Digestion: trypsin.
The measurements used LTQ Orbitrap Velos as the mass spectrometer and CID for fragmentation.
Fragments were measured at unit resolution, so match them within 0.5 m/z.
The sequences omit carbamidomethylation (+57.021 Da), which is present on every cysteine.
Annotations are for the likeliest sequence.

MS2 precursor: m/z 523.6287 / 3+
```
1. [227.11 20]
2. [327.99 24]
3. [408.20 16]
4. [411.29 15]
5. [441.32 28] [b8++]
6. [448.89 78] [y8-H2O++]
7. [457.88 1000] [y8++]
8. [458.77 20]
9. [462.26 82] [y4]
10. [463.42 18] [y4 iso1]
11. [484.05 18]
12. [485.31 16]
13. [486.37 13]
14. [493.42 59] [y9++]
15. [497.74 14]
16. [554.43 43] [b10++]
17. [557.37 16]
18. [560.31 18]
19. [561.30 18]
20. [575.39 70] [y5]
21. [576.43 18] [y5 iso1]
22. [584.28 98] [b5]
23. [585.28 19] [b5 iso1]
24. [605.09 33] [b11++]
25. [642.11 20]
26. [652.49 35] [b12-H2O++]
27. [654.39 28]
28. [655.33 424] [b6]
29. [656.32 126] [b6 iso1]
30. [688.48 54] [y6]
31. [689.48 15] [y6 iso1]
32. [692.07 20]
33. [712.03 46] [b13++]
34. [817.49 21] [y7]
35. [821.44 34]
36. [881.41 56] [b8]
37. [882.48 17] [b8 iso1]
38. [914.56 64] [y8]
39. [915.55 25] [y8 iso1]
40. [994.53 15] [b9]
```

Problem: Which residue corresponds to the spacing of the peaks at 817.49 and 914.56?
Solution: With a residue mass of 97.05, proline (P) matches the gap of 97.07.

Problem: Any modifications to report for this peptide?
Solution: None.

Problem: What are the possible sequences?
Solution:
- HIEGFAPELLTITK, probability 99%

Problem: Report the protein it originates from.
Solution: Proline--tRNA ligase (proS, Q600Q7, Mesomycoplasma hyopneumoniae), residues 83 to 96.

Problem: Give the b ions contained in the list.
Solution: b5, b6, b8, b9, b10, b11 and b13.